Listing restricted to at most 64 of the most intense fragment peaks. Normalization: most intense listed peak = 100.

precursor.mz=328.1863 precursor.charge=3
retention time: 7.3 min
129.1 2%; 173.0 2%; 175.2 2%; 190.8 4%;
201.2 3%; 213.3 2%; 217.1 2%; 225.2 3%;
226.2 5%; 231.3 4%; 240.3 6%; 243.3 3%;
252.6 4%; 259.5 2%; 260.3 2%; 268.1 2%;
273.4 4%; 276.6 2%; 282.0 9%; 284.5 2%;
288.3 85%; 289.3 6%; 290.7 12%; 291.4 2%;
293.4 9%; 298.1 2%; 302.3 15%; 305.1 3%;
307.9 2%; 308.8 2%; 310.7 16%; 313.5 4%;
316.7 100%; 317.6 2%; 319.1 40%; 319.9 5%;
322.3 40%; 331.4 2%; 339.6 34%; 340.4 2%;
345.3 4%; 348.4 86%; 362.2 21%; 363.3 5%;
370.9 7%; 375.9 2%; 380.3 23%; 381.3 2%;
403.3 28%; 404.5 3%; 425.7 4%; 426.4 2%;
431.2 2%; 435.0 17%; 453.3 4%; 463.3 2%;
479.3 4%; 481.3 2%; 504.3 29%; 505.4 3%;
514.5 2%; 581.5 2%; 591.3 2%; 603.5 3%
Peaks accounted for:
175.2	y1
288.3	y2
403.3	y3
504.3	y4
603.5	y5
302.3	y5^2+
435.0	y7^2+
243.3	b2
380.3	b3
479.3	b4
290.7	b5^2+
348.4	b6^2+
293.4	y5-H2O^2+
282.0	b5-H2O^2+
322.3	precursor-H2O^3+
381.3	b3 13C
404.5	y3 13C
505.4	y4 13C
Shortlist:
#1 NKHVTDLR: almost certain, 99%
Calculated mass: 981.5356 Da
Intensity explained: 53%
Bond coverage: 7 of 7
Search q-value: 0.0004
Neutral mass: 981.537 Da
Order not shown by the fragments: none

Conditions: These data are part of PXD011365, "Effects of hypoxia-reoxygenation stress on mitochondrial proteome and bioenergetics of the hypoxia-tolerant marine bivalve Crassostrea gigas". Sample from Magallana gigas. Recorded for this sample: material: gill mitochondria. Digestion: trypsin. MS2 fragmentation method: CID. Fragment m/z values are accurate only to about 0.5.